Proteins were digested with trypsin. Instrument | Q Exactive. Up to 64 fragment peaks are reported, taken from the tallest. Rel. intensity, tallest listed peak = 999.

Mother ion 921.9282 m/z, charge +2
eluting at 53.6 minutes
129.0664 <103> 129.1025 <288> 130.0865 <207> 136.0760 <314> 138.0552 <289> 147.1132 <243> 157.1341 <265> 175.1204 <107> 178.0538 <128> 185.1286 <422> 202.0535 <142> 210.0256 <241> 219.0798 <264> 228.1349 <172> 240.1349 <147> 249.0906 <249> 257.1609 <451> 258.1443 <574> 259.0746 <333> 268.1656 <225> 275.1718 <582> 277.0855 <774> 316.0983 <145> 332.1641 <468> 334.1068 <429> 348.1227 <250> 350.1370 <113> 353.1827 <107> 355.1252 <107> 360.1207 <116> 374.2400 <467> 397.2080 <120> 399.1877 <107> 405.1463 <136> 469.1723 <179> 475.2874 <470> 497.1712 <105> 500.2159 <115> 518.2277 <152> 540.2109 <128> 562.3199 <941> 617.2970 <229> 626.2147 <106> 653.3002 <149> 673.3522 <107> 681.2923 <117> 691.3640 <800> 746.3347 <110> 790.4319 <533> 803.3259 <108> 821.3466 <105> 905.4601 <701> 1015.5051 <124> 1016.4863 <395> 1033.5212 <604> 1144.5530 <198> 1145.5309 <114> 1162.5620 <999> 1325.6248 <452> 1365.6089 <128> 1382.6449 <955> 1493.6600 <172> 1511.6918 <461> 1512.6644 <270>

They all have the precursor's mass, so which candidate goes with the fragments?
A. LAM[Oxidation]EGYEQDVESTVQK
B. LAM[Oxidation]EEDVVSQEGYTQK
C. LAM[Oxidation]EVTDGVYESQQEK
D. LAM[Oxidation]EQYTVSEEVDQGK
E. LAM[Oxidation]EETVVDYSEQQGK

Selected: A, LAM[Oxidation]EGYEQDVESTVQK.

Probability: 99%
Matched peaks:
ion	m/z
y_1-H2O	129.1025
y_1-NH3	130.0865
immonium Y	136.0760
y_1	147.1132
a_2	157.1341
b_2	185.1286
int. AM[Oxidation]	219.0798
int. VQ	228.1349
int. M[Oxidation]E-CO	249.0906
y_2-H2O	257.1609
y_2-NH3	258.1443
int. M[Oxidation]E-H2O	259.0746
b_3-CH4SO	268.1656
y_2	275.1718
int. M[Oxidation]E	277.0855
int. M[Oxidation]EG-H2O	316.0983
b_3	332.1641
int. M[Oxidation]EG	334.1068
int. AM[Oxidation]E	348.1227
int. EGY	350.1370
y_3	374.2400
b_4-CH4SO	397.2080
int. AM[Oxidation]EG	405.1463
y_4	475.2874
int. M[Oxidation]EGY	497.1712
b_5-H2O	500.2159
b_5	518.2277
y_5	562.3199
b_6-CH4SO	617.2970
a_6	653.3002
y_6-H2O	673.3522
b_6	681.2923
y_6	691.3640
b_7-CH4SO	746.3347
y_7	790.4319
y_14-NH3++	821.3466
y_8	905.4601
y_9-H2O	1015.5051
y_9-NH3	1016.4863
y_9	1033.5212
y_10-H2O	1144.5530
y_10-NH3	1145.5309
y_10	1162.5620
y_11	1325.6248
y_12-NH3	1365.6089
y_12	1382.6449
y_13	1511.6918